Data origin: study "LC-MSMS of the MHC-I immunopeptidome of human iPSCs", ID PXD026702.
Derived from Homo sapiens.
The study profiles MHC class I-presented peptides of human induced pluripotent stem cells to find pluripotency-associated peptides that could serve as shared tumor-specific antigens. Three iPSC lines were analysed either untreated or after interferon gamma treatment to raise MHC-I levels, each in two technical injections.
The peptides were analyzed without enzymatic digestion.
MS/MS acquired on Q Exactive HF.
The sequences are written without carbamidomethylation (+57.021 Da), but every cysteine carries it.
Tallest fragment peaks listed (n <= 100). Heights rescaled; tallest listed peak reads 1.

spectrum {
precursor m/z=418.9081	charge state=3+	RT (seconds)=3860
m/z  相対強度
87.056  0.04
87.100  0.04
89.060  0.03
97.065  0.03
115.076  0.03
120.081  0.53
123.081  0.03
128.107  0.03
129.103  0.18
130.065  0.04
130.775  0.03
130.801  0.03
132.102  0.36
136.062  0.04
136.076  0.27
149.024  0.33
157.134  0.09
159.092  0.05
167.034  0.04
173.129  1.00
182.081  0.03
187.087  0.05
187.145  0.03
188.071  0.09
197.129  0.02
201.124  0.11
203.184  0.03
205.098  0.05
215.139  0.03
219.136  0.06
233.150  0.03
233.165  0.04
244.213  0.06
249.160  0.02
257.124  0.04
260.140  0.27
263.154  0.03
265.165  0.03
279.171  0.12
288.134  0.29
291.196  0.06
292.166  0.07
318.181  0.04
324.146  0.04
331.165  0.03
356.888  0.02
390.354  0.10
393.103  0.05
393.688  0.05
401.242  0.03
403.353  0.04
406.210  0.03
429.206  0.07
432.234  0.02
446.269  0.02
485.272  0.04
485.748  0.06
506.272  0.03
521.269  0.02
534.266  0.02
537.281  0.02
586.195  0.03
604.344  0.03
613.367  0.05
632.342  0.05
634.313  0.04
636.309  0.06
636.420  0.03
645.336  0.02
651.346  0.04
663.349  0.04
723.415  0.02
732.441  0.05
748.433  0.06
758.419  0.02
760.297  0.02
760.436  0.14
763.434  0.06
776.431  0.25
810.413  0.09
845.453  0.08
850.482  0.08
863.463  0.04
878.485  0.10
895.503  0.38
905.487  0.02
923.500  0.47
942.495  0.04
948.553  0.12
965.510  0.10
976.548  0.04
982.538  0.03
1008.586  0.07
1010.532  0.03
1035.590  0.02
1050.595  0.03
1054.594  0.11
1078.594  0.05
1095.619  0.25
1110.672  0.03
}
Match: SLYKNKEIFL - high
Modified residues: none | Chemical formula: C60H95N13O16 | Calculated monoisotopic mass: 1253.7020 Da | Error: +0.4 ppm | Share of listed intensity explained: 34% | Bonds covered: 6 of 9 | Organism: Homo sapiens | Measured neutral mass: 1253.702 Da | Order not fixed by the main ion series: S1-L2, N5-E7
Peak identities:
Imm-N	87.056
Imm-F	120.081
y1	132.102
Imm-Y	136.076
a2	173.129
b2	201.124
y2	279.171
YKN internal	406.210
b7++	432.234
y7++	446.269
NKEI internal	485.272
y6	763.434
b7-H2O	845.453
b7	863.463
a8	948.553
b8	976.548
y8	1054.594